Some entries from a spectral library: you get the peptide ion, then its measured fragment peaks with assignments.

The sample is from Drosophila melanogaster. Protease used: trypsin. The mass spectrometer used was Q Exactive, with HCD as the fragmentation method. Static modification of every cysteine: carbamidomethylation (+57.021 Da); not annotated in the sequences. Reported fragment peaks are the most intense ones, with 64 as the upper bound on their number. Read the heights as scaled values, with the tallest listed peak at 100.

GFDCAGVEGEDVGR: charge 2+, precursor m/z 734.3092
102.06 17 imm(E)
110.90 12
120.07 12
120.08 68 imm(F)
129.10 39
133.04 20 imm(C(cam))
133.06 16
144.85 13
147.11 17
167.99 13
171.80 12
175.12 28 y1
177.10 68 a2
181.06 13
184.26 11
201.09 18
204.08 15
205.10 28 b2
216.10 15
232.14 14 y2
247.11 18
260.20 27
263.10 16 int FD
275.10 33
276.06 16 int DC
289.10 17
303.77 41
320.12 21 b3
331.21 76 y3
369.56 12
376.15 15
404.15 100
446.24 17 y4
475.18 29
532.71 12
628.37 26
632.30 50 y6
761.34 48 y7
917.43 66 y9
988.47 38 y10
1183.59 15
ID confidence: almost certain

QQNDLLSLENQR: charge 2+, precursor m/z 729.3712
105.94 22
121.86 22
122.62 20
127.18 24
129.07 25
129.10 100
136.08 40
172.22 24
175.12 27 y1
226.56 47
226.58 50
239.11 37 b2-H2O
240.10 31 b2-NH3
303.74 26
303.77 51
354.14 25 b3-NH3
386.25 31
388.22 35
409.46 22
417.22 27 y3
423.16 30
469.17 55 b4-NH3
640.34 34
655.42 79
658.36 65
659.35 30
711.32 34
746.38 91 y6
859.46 47 y7
972.54 36 y8
1415.99 28
ID confidence: almost certain

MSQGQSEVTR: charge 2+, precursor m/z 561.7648
101.07 43 imm(Q)
102.06 7 imm(E)
104.05 55 imm(M)
105.07 14
110.07 6
120.08 23
126.06 5
129.07 7
129.10 30
130.09 9
136.08 8
141.07 7
146.06 28
147.11 16
158.09 8 y1-NH3
168.08 9
169.06 6
174.35 6
175.12 44 y1
181.06 8
186.09 16 int QG
191.07 6
191.09 24 a2
199.07 10
201.12 8 int VT
211.76 6
215.10 6
216.10 17 int SQ
219.08 7 b2
224.72 5
228.16 11
234.14 12
259.14 11 y2-NH3
259.31 6
273.12 13 int SQG
276.17 21 y2
297.12 10
316.15 5 int SEV
329.13 11 b3-H2O
341.02 6
375.23 30 y3
384.15 8
443.72 16 y8-H2O(2+)
459.08 12
478.21 9
504.28 15 y4
591.31 62 y5
719.37 21 y6
759.37 13 y7-NH3
776.39 100 y7
886.44 7 y8-H2O
887.42 23 y8-NH3
904.45 15 y8
973.47 8 y9-H2O
991.48 27 y9
ID confidence: almost certain

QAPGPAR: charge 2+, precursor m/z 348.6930
101.07 8 a1
109.08 3
110.06 6
110.07 41
112.09 7 imm(R-NH3)
115.09 26
116.07 8
127.09 21
129.07 5
129.10 15
130.09 7
136.08 13
136.09 45
141.10 19
143.08 30
147.11 14
154.10 75
155.08 77
157.11 4 y1-H2O
158.09 16 y1-NH3
159.11 5
164.08 11
169.10 25
172.11 38 a2
175.12 67 y1
182.09 22 b2-H2O
183.08 7 b2-NH3
186.12 5
187.11 8
200.10 6 b2
218.15 8
221.10 4
226.12 5 int APG
234.14 3
240.13 4
242.15 6
246.16 4 y2
249.15 23 y5(2+)
252.14 5 int PGP
255.15 5
272.17 8
283.18 6
295.18 4
315.20 32
323.17 6 int APGP
326.18 15 y3-NH3
336.13 4
340.20 6
343.21 27 y3
361.22 22
383.20 13 y4-NH3
386.24 8
400.23 77 y4
405.15 6
423.16 6
437.25 4
463.23 5
476.24 5
480.26 14 y5-NH3
483.29 6
497.28 100 y5
533.27 19
559.28 10
568.32 3 y6
ID confidence: almost certain